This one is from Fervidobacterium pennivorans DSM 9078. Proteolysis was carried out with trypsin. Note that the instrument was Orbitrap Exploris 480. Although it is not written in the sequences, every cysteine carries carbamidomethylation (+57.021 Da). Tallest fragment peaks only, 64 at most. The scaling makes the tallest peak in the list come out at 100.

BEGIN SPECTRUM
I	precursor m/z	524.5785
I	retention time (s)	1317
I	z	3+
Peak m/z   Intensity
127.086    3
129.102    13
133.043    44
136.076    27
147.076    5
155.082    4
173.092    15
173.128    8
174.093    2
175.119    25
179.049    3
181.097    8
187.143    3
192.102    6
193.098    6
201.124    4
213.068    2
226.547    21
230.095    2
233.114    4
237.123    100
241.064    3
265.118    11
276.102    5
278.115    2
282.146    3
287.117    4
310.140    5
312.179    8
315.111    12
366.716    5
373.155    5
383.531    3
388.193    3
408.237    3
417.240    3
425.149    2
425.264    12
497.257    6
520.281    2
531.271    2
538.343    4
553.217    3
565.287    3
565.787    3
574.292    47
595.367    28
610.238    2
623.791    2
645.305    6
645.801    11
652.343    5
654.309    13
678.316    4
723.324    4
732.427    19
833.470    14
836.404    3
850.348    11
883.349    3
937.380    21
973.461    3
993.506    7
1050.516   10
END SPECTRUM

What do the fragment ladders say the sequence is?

Precursor m/z 524.5785 at 3+ works out to 1570.714 Da neutral mass.

y ladder, read from the C-terminal end, beginning with water plus a proton (19.018):
y1 175.119: +156.101 = R
y2 312.179: +137.060 = H
y3 425.264: +113.085 = L/I
y4 538.343: +113.079 = L/I
y5 595.367: +57.024 = G
y6 732.427: +137.060 = H
y7 833.470: +101.043 = T
y8 993.506: +160.036 = C(+57.02)
y9 1050.516: +57.010 = G
Remainder from the last y ion to MH+: 521.20 = a gap (residues unknown)

b-ion series, N-terminus onward, starting at 1.007 (a proton):
b2 265.118: +264.111 = tentatively T + Y, order unknown
b3 425.149: +160.031 = C(+57.02)

Across the two ladders, b 425.149 to the complement of y 1050.516: 97.06 = P

Result: <gap 264.111>CPGCTHGLLHR, incomplete where a mass is shown. Leu and Ile weigh the same, so both are written L.

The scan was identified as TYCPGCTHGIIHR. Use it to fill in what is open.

TY accounts for the 264.111 gap (calc. 264.111).
Its calculated mass is 1570.713 Da, and the precursor gives 1570.714.

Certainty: very high, 99%
Assigned peaks: 175.119 -> y1; 312.179 -> y2; 425.264 -> y3; 538.343 -> y4; 595.367 -> y5; 732.427 -> y6; 366.716 -> y6(2+); 833.470 -> y7; 417.240 -> y7(2+); 993.506 -> y8; 497.257 -> y8(2+); 1050.516 -> y9; 574.292 -> y10(2+); 654.309 -> y11(2+); 265.118 -> b2; 425.149 -> b3; 408.237 -> y3-17; 565.287 -> y10-18(2+); 565.787 -> y10-17(2+); 645.305 -> y11-18(2+); 645.801 -> y11-17(2+); 237.123 -> a2; 127.086 -> internal PG-28; 155.082 -> internal PG; 315.111 -> internal CPG; 553.217 -> internal PGCTH; 610.238 -> internal PGCTHG; 133.043 -> imm C(cam); 136.076 -> imm Y